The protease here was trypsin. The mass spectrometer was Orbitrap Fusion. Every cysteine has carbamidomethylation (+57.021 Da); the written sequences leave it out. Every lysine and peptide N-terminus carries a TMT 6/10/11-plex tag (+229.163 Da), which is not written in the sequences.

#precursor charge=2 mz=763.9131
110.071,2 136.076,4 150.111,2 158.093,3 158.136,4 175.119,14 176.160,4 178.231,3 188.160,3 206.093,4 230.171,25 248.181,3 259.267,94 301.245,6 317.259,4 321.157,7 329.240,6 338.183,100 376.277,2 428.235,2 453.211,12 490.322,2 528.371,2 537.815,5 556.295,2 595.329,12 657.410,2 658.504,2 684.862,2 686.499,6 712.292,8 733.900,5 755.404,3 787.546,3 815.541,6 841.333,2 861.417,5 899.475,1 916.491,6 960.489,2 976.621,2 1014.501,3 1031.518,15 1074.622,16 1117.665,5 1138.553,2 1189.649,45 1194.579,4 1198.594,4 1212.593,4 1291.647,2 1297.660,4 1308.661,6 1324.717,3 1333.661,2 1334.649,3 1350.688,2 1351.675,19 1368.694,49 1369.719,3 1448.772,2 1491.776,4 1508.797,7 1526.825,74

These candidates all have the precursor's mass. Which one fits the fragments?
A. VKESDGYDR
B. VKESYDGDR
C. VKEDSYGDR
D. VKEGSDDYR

Answer: D (VKEGSDDYR).

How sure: almost certain, 99%
Ion assignments:
- imm. Y, 136.076
- y1-NH3, 158.093
- y1, 175.119
- intact tag, 230.171
- a1, 301.245
- y2-NH3, 321.157
- b1, 329.240
- y2, 338.183
- y3, 453.211
- b6^2+, 537.815
- b7^2+, 595.329
- a2, 658.504
- b2, 686.499
- y6, 712.292
- prec-NH3^2+, 755.404
- a3, 787.546
- b3, 815.541
- y7, 841.333
- b6, 1074.622
- b7, 1189.649
- y8, 1198.594
- prec, 1526.825